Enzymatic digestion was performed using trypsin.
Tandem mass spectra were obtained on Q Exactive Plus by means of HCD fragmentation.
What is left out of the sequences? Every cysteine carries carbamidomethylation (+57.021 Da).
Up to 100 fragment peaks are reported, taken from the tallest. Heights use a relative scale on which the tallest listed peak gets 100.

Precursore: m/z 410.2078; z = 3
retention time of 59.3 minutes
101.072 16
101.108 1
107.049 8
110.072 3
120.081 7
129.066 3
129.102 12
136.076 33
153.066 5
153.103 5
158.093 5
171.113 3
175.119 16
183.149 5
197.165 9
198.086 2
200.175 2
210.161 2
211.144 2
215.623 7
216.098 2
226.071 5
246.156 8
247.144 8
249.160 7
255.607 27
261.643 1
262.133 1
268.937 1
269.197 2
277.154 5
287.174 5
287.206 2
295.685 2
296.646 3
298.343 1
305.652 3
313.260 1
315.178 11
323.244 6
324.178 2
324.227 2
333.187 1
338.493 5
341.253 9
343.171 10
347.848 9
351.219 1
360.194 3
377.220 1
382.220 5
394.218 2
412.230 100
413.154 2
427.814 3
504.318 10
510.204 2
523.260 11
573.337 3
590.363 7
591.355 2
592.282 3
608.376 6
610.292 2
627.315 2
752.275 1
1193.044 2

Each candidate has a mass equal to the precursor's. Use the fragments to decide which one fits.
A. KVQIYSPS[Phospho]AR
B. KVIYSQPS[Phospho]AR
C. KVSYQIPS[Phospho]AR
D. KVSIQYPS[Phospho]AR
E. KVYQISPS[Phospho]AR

The answer is KVIYSQPS[Phospho]AR, option B.

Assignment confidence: 99%
Annotation:
y1 +R 175.119
y2 +A 246.156
y3 +S[Phospho] 413.154
y4 +P 510.204
y4(2+) 255.607
b3 +KVI 341.253
b4 +Y 504.318
b5 +S 591.355
y1-NH3 158.093
y3-H3PO4 315.178
y4-H3PO4 412.230
y6-H3PO4 627.315
b2-H2O 210.161
b2-NH3 211.144
b3-H2O 323.244
b3-NH3 324.227
b5-H2O 573.337
b5-H2O(2+) 287.174
a1 101.108
a2 200.175
a3 313.260
internal SQ-H2O 198.086
internal SQ 216.098
internal IY-CO 249.160
internal IY 277.154
Q immonium 101.072
Y immonium 136.076